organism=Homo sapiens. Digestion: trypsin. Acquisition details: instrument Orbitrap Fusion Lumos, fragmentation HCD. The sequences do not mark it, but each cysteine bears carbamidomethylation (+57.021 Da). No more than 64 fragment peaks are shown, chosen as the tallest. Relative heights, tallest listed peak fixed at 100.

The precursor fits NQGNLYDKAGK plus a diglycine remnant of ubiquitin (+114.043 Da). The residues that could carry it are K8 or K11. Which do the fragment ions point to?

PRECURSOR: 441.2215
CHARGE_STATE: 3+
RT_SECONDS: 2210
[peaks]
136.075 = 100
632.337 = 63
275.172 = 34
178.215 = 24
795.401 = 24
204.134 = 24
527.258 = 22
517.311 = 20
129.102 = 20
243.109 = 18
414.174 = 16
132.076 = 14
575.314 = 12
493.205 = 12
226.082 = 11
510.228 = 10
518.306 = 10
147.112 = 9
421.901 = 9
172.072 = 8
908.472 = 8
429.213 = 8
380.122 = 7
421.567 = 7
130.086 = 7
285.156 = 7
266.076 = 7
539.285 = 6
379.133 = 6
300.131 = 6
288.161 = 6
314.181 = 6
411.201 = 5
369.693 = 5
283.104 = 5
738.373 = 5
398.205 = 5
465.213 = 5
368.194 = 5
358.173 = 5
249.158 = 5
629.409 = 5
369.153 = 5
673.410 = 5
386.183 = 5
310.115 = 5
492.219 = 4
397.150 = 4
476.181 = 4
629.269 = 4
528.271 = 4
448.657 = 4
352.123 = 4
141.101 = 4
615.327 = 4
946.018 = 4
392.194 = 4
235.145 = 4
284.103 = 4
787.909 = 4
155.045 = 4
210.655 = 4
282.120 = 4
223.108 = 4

The modification must be on K8, not on K11, to fit y(1)+ at 147.112, y(2)+ at 204.134 and y(3)+ at 275.172. K8 is the site: NQGNLYDK[+114.0429]AGK.

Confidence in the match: 99%
Identified fragments:
| m/z | ion |
|---|---|
| 129.102 | y(1)-H2O+ |
| 130.086 | y(1)-NH3+ |
| 136.075 | imm Y |
| 147.112 | y(1)+ |
| 172.072 | internal GN |
| 204.134 | y(2)+ |
| 226.082 | b(2)-NH3+ |
| 243.109 | b(2)+ |
| 275.172 | y(3)+ |
| 282.120 | b(3)-H2O+ |
| 283.104 | b(3)-NH3+ |
| 285.156 | internal GNL |
| 300.131 | b(3)+ |
| 314.181 | internal K[+114.0429]A |
| 358.173 | internal DK[+114.0429] |
| 397.150 | b(4)-NH3+ |
| 398.205 | y(6)++ |
| 414.174 | b(4)+ |
| 429.213 | internal DK[+114.0429]A |
| 510.228 | b(5)-NH3+ |
| 517.311 | y(4)+ |
| 527.258 | b(5)+ |
| 632.337 | y(5)+ |
| 795.401 | y(6)+ |